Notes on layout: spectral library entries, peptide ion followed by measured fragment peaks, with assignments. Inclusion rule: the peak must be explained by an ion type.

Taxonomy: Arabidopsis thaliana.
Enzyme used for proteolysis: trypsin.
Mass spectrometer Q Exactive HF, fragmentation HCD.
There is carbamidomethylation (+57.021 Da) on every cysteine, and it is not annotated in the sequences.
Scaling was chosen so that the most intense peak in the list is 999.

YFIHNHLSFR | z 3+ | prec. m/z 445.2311
<peaks>
(110.072,298) <Imm-H>
(120.081,439) <Imm-F>
(136.076,999) <Imm-Y>
(175.119,148) <y1>
(223.155,26) <int. IH-28>
(251.149,175) <int. IH>
(252.110,115) <int. HN>
(283.144,466) <a2>
(311.139,31) <b2>
(322.191,32) <y2>
(387.206,34) <y6^2>
(409.221,223) <y3>
(447.225,62) <y7-17^2>
(455.736,355) <y7^2>
(503.770,32) <y8-17^2>
(512.277,61) <y8^2>
(522.304,132) <y4>
(585.809,115) <y9^2>
(659.361,161) <y5>
(773.400,255) <y6>
(910.468,45) <y7>
</peaks>
Confidence in the match: 99%

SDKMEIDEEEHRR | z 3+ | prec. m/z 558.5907
<peaks>
(110.072,392) <Imm-H>
(175.072,90) <a2>
(175.119,141) <y1>
(313.149,91) <b3-18>
(428.210,181) <y6^2>
(542.262,115) <y8^2>
(606.784,444) <y9^2>
(672.305,999) <y10^2>
(736.352,111) <y11^2>
</peaks>
Confidence in the match: 99%